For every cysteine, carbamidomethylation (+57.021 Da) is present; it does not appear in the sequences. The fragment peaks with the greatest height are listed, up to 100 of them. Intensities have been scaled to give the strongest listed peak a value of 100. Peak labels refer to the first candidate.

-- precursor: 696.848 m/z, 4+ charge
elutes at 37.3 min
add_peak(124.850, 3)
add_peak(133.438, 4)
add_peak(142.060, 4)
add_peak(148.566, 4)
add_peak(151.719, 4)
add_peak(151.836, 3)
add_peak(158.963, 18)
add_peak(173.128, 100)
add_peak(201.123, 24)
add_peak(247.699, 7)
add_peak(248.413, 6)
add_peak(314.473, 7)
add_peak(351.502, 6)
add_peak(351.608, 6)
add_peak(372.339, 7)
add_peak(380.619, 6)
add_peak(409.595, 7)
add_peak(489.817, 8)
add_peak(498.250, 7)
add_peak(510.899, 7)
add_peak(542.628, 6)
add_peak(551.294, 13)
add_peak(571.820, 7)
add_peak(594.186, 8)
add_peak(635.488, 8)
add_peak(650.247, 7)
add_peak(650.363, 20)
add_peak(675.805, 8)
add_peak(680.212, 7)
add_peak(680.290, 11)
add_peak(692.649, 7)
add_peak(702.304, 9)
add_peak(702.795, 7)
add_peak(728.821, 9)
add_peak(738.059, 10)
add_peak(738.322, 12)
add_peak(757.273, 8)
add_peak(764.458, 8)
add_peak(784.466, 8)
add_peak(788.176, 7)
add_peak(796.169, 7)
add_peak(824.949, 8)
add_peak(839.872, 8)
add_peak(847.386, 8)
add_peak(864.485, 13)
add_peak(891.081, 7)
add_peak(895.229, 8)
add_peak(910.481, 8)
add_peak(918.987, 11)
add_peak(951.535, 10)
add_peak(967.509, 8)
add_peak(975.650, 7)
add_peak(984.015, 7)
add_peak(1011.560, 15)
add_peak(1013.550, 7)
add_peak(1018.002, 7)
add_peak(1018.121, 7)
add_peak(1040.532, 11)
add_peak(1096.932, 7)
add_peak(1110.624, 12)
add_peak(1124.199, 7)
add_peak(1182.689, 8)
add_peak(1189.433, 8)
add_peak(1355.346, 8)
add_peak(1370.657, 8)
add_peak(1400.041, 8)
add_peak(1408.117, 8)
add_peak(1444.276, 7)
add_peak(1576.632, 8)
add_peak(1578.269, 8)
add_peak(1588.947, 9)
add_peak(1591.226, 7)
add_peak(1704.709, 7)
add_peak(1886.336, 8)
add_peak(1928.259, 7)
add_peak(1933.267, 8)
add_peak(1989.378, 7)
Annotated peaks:
173.128: a(2)
201.123: b(2)
650.363: y(5)
1011.560: y(8)
551.294: y(4)
864.485: y(7)
1110.624: y(9)
1040.532: y(18)(2+)
918.987: y(16)(2+)
910.481: y(16)-17(2+)
824.949: y(14)(2+)
First choice: TVAATNM(+15.99)NETSSRSHAVFTIVFTQR
Posterior probability: 0.90
Alternatives: none close
PTMs: oxidation on M7; Intensity explained: 32%; Protein match: Kinesin-like protein KIF1C (KIF1C, O43896); Observed mass: 2783.363 Da; Order taken from the database: T1-V2, A3-M7, N8-E9, T10-S11, S12-A16, T19-I20, F22-R25

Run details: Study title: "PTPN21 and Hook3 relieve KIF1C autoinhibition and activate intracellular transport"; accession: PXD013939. Species of origin: Homo sapiens. Purified KIF1C-GFP (with or without PTPN21-FERM) crosslinked with BS3 or EDC/sulfo-NHS, quenched, reduced, alkylated, trypsin digested, C18 stage-tip desalted; nano LC-MS/MS on Orbitrap Fusion, HCD, top speed mode. Sample conditions: material: purified recombinant KIF1C-GFP; treatment: none (KIF1C alone); salt: 150 mM NaCl. The proteins had been digested by trypsin. Source instrument: Orbitrap Fusion.